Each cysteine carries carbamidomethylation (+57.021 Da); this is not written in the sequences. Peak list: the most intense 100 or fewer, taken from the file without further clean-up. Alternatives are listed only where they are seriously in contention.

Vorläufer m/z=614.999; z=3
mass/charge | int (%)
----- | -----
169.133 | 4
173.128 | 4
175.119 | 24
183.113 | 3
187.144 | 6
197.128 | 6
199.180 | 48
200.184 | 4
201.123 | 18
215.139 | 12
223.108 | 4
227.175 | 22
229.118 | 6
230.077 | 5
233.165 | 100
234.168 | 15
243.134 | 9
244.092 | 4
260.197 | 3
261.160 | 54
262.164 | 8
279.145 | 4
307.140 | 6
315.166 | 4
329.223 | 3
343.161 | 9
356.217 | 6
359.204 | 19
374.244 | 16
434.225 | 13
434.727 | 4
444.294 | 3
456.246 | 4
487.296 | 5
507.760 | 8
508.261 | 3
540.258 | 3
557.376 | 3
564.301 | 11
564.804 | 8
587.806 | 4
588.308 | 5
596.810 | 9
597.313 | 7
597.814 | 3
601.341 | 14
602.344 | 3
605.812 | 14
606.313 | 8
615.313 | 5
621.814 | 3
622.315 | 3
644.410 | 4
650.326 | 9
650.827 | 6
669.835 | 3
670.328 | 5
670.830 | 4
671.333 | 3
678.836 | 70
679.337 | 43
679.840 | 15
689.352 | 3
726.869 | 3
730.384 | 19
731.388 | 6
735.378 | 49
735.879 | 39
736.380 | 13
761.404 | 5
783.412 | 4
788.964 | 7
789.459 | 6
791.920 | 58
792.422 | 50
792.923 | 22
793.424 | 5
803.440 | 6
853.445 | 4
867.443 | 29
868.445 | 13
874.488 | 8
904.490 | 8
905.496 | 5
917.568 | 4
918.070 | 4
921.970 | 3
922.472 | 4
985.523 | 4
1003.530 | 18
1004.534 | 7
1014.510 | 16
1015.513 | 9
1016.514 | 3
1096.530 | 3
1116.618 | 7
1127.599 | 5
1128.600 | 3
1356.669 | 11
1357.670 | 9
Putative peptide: FILLGGDLFHENKPSR, probability 0.99
Formula: C85H131N23O23
Theoretical neutral mass: 1841.9788 Da
Protein's organism: Homo sapiens
Neutral mass: 1841.975 Da
Termini: one end was not made by the enzyme
Order taken from the database: F1-I2, P14-S15
Annotation:
233.165 → a2
678.836 → y12^2+
791.920 → y14^2+
261.160 → b2
792.422 → y14^2+ isotope
735.378 → y13^2+
199.180 → internal IL-CO
679.337 → y12^2+ isotope
735.879 → y13^2+ isotope
867.443 → y7
175.119 → y1
227.175 → internal IL
792.923 → y14^2+ 2nd isotope
730.384 → y6
359.204 → y3
201.123 → internal DL-CO
374.244 → b3
1014.510 → y8
679.840 → y12^2+ 2nd isotope
234.168 → a2 isotope
601.341 → y5
736.380 → y13^2+ 2nd isotope
434.225 → y7^2+
868.445 → y7 isotope
564.301 → y9^2+
1015.513 → y8 isotope
343.161 → internal LGGD
650.326 → y11^2+
507.760 → y8^2+
262.164 → b2 isotope
564.804 → y9^2+ isotope
650.827 → y11^2+ isotope
731.388 → y6 isotope
229.118 → internal DL
793.424 → y14^2+ 3rd isotope
230.077 → internal GGD
1127.599 → y9
487.296 → y4
434.727 → y7^2+ isotope
200.184 → internal IL-CO isotope
783.412 → y14-NH3^2+
244.092 → internal EN
1016.514 → y8 2nd isotope
621.814 → y10^2+
602.344 → y5 isotope
1128.600 → y9 isotope
622.315 → y10^2+ isotope
726.869 → y13-NH3^2+
508.261 → y8^2+ isotope

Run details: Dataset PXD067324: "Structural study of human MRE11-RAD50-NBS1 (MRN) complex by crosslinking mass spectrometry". This one is from Homo sapiens. Crosslinking mass spectrometry of purified recombinant human MRE11-RAD50-NBS1 (MRN) complex bound to DNA in the presence of ATM, to support cryo-EM structural models of DNA end sensing. One crosslinked gel sample was injected twice with two stepped collision energy settings. Sample details: material: purified recombinant MRN complex with ATM and DNA; strain: Expi293F (expression host); treatment: BS3 crosslinking with 80 bp dsDNA, ATP and ATM; extract: in-gel trypsin digest. The protease used was trypsin. Source instrument: Orbitrap Exploris 480. Multiply charged fragments may be listed at their singly charged m/z, since the data were charge-deconvoluted.